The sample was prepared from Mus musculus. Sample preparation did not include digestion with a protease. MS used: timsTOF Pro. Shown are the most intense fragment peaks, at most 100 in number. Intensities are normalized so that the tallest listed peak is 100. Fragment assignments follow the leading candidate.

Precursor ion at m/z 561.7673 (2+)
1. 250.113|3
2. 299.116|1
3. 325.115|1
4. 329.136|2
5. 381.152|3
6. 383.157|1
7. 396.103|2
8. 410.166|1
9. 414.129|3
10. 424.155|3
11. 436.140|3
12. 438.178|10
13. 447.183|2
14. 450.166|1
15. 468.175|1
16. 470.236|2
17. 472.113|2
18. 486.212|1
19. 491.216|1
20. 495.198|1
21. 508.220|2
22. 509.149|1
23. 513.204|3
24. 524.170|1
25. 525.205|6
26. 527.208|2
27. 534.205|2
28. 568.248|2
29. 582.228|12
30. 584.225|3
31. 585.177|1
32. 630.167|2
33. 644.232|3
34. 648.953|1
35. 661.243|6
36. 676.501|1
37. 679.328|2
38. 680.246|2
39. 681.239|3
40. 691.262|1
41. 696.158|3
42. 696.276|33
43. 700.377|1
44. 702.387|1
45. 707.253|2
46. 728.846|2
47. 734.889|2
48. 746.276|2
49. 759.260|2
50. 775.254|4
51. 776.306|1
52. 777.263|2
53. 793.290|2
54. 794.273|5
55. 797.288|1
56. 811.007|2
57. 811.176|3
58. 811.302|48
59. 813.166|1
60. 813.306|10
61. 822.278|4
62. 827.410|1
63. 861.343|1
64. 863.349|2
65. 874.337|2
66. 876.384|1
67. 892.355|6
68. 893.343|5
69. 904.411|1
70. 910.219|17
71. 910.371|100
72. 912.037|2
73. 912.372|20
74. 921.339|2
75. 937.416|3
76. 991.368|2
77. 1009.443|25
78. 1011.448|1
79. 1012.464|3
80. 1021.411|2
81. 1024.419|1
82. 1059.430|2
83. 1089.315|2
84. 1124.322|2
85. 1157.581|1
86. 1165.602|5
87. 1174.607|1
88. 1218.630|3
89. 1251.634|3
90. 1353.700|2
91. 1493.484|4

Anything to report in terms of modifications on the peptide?
No reportable modification.

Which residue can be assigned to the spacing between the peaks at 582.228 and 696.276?
Gap of 114.048 observed, consistent with residue mass 114.043 for asparagine (N).

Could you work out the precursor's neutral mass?
1121.520 Da, i.e. (m/z − 1.00728) × 2.

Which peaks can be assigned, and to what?
438.178: y4, 525.205: y5, 582.228: y6, 696.276: y7, 811.302: y8, 910.371: y9, 1009.443: y10, 793.290: y8-H2O, 794.273: y8-NH3, 892.355: y9-H2O, 893.343: y9-NH3, 447.183: y9-NH3²⁺

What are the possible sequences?
LVVDNGSGMCK (confidence 0.99)